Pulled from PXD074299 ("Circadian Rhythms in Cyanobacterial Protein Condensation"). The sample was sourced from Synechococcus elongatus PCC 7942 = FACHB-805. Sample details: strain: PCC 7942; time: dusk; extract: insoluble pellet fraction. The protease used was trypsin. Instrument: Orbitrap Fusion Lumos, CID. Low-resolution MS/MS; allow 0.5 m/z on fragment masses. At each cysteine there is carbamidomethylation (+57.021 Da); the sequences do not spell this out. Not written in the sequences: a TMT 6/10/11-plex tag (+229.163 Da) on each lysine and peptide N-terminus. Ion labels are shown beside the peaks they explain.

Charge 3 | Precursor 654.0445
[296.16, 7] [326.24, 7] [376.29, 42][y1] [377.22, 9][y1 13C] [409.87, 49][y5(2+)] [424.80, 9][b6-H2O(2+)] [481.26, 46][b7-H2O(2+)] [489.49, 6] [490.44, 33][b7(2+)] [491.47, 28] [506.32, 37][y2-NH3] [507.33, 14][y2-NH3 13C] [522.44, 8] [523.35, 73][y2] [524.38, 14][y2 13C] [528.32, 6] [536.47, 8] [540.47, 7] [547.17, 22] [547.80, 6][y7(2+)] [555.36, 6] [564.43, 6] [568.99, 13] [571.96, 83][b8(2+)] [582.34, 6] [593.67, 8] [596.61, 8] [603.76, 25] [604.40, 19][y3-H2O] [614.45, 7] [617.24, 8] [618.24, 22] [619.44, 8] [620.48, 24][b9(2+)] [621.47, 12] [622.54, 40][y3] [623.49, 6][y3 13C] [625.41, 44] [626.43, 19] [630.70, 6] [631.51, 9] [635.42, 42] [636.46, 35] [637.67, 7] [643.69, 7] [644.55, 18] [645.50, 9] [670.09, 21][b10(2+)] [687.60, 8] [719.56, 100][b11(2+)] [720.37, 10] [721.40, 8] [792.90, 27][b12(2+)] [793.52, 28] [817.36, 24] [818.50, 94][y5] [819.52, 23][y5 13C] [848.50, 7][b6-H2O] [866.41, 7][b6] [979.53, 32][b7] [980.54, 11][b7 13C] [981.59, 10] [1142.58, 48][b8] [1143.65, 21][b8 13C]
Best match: SDFVSTLYPVVFK
Conf.: 99%
Modifications: only the fixed ones
Matched intensity: 64%
Bond coverage: 7 of 12
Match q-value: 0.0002
Precursor neutral mass: 1959.112 Da